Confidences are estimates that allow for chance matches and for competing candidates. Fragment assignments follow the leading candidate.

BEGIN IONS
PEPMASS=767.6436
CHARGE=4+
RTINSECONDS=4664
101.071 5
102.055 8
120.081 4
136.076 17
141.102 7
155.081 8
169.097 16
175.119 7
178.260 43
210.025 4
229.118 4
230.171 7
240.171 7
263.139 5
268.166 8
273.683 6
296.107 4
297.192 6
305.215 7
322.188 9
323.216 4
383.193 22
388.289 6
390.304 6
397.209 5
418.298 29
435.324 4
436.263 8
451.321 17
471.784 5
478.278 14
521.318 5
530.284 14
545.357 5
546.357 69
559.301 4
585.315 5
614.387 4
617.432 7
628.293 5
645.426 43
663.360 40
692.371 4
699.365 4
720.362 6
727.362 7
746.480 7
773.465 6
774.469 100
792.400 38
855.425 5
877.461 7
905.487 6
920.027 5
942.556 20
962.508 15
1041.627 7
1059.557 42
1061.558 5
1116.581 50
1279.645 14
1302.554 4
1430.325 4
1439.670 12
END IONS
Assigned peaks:
175.119 → y1 +R
322.188 → y2 +F
478.278 → y4 +GV
663.360 → y6 +GQ
792.400 → y7 +E
905.487 → y8 +I
962.508 → y9 +G
1059.557 → y10 +P
530.284 → y10^2
1116.581 → y11 +G
1279.645 → y12 +Y
1439.670 → y13 +C[Carbamidomethyl]
418.298 → b1 +[TMTpro]-L
546.357 → b2 +Q
645.426 → b3 +V
774.469 → b4 +E
942.556 → b6 +PA
1041.627 → b7 +V
390.304 → a1
617.432 → a3
141.102 → int PA-CO
155.081 → int GP
169.097 → int PA
229.118 → int VE
268.166 → int PAV
383.193 → int PAVD
397.209 → int VEPA
101.071 → Imm-Q
102.055 → Imm-E
120.081 → Imm-F
136.076 → Imm-Y
305.215 → whole tag
Sequence: [TMTpro]-LQVEPAVDTSGVQC[Carbamidomethyl]YGPGIEGQGVFR [confident]
Molecular formula: C128[13C]7H212N34[15N]2O43S
Calculated monoisotopic mass: 3066.5405 Da
Error: +1.6 ppm
Backbone bonds with an ion: 17 of 25
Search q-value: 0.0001
Protein match: Filamin-A (Flna, Q8BTM8)
Neutral mass: 3066.545 Da

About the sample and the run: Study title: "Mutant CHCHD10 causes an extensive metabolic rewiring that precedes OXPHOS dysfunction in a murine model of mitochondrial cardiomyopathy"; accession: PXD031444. This sample is of Mus musculus origin. Recorded for this sample: material: heart. enzyme=trypsin. The fragmentation method was HCD, and the measurements were made on Orbitrap Fusion Lumos.